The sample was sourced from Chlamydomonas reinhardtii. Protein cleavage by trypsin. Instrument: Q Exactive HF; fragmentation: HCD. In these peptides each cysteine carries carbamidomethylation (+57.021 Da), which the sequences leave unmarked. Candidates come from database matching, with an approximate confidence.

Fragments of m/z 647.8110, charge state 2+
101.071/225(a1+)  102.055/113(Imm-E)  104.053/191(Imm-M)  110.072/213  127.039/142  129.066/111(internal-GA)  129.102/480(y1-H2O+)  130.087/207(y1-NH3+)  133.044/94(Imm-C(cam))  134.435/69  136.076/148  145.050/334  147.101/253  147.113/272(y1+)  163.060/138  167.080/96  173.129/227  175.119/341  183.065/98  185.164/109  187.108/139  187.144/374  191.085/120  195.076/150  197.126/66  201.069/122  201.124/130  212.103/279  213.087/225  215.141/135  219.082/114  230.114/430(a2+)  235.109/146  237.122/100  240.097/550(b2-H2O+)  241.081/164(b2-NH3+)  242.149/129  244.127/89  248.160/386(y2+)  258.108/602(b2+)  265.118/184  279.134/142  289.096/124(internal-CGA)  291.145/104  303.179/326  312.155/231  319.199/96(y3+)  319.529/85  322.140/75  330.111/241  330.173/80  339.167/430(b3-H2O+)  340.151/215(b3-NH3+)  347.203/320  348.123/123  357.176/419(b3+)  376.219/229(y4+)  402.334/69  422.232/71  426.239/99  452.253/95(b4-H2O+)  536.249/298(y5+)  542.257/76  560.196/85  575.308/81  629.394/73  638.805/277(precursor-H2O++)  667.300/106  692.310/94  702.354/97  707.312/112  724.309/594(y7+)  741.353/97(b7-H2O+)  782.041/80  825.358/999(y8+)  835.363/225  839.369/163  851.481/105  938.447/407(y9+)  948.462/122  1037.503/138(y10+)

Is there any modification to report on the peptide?
No modification to report.

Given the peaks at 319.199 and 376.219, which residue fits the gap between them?
Peak-to-peak difference 57.020; matches glycine (G), residue mass 57.021.

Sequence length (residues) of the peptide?
Number of residues: 12.

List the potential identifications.
1) QEVITGMCGATK	99%